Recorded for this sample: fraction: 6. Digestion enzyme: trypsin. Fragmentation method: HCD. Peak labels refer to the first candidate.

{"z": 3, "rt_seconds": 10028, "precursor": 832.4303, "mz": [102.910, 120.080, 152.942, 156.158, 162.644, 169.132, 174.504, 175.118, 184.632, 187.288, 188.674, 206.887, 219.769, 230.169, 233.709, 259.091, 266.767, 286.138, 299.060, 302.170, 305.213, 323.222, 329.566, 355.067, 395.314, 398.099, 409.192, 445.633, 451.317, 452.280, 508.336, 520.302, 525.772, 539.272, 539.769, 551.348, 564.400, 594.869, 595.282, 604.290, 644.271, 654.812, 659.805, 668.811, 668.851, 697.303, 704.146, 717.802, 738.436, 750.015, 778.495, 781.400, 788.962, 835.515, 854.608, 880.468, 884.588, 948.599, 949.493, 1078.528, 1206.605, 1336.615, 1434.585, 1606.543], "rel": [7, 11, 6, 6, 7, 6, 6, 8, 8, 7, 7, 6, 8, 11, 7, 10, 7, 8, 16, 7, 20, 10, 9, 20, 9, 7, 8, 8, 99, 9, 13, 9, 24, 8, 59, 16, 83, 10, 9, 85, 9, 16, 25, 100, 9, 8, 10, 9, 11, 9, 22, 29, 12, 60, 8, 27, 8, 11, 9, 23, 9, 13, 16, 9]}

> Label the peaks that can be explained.
120.080 -> immonium F | 286.138 -> internal LGD | 305.213 -> tag ion | 451.317 -> y1 | 452.280 -> b1 | 551.348 -> b2 | 564.400 -> y2 | 778.495 -> y4 | 781.400 -> b4 | 835.515 -> y5 | 880.468 -> b5 | 948.599 -> y6 | 949.493 -> b6-H3PO4 | 1078.528 -> b7-H3PO4 | 1336.615 -> b9-H3PO4 | 1434.585 -> b9

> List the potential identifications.
(+304.21)-FVDDVS(+79.97)EEELLGDVLK(+304.21) - confident, 99%

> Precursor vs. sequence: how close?
Error -2.0 ppm vs. calculated m/z 832.4320.